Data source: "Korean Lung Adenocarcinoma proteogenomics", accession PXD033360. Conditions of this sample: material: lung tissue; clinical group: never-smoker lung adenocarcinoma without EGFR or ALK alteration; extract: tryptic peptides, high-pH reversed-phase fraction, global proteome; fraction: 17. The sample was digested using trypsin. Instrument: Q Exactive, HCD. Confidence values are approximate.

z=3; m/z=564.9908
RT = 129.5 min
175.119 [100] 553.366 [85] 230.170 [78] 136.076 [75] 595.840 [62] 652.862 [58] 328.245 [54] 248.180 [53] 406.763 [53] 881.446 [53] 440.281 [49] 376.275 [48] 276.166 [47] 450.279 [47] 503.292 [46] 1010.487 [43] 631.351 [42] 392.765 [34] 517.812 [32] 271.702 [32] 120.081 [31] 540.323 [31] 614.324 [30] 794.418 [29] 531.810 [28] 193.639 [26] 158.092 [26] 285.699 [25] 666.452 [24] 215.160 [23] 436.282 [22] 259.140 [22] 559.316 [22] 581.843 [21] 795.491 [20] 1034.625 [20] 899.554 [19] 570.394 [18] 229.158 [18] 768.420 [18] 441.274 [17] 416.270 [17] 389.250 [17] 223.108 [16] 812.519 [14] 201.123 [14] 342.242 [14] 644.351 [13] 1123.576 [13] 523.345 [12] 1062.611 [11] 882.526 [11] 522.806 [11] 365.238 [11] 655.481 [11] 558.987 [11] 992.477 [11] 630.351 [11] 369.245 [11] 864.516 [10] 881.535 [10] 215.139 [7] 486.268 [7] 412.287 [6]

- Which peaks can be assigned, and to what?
  175.119 y1, 553.366 b3-NH3, 230.170 tag ion, 136.076 Y immonium, 595.840 b8 2+, 652.862 b9 2+, 406.763 b5 2+, 881.446 y7, 440.281 b2-NH3, 276.166 y2, 450.279 b6 2+, 503.292 y4, 1010.487 y8, 631.351 y5, 614.324 y5-NH3, 794.418 y6, 531.810 b7 2+, 193.639 b1 2+, 158.092 y1-NH3, 285.699 b3 2+, 666.452 b4-NH3, 259.140 y2-NH3, 559.316 prec-NH3 3+, 795.491 b5-NH3, 1034.625 a7, 899.554 b6, 570.394 b3, 229.158 b2 2+, 441.274 b6-H2O 2+, 389.250 y3, 812.519 b5, 342.242 b4 2+, 644.351 b9-NH3 2+, 1123.576 y9, 1062.611 b7, 882.526 b6-NH3, 522.806 b7-H2O 2+, 558.987 prec-H2O 3+, 992.477 y8-H2O, 881.535 b6-H2O, 215.139 internal LT, 486.268 y4-NH3

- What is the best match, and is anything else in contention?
    (tmt)-RALIESYQNLTR (0.99)